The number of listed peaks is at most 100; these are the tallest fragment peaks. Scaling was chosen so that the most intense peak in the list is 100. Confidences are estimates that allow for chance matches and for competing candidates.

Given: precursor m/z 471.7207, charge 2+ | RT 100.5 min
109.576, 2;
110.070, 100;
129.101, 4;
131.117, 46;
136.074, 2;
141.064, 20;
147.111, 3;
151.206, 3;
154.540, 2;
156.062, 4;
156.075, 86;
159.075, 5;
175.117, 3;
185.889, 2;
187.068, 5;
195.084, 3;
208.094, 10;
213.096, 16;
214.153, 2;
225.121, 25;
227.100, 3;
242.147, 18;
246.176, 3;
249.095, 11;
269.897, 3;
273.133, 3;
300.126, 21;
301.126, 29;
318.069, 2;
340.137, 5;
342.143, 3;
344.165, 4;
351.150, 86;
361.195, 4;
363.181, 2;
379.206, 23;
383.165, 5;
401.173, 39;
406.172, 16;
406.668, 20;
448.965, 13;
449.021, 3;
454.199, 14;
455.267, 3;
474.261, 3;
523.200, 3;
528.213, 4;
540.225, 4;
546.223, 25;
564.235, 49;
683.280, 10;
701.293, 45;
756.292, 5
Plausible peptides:
1. LQHYTSGH	0.99
Monoisotopic mass: 941.4355 Da; Mass error: -9.2 ppm; Intensity explained: 76%; Bonds covered: 6 of 7; From protein: Ephrin type-B receptor 2 (EPHB2, P29323); Protein's organism: Homo sapiens
Ion assignments:
m/z 110.070: imm. H
m/z 136.074: imm. Y
m/z 156.075: y1
m/z 195.084: y2-H2O
m/z 213.096: y2
m/z 214.153: a2
m/z 225.121: b2-NH3
m/z 242.147: b2
m/z 273.133: int(HY-CO)
m/z 300.126: y3
m/z 301.126: int(HY)
m/z 342.143: y6-H2O++
m/z 351.150: y6++
m/z 361.195: b3-H2O
m/z 379.206: b3
m/z 383.165: y4-H2O
m/z 401.173: y4
m/z 406.172: y7-H2O++
m/z 406.668: y7-NH3++
m/z 546.223: y5-H2O
m/z 564.235: y5
m/z 683.280: y6-H2O
m/z 701.293: y6

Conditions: This one is from Homo sapiens. Sample conditions: extract: multidrug inhibitor bead kinase enrichment; method: 2 m monolithic silica-C18 column, Q Exactive. Fragmented by HCD.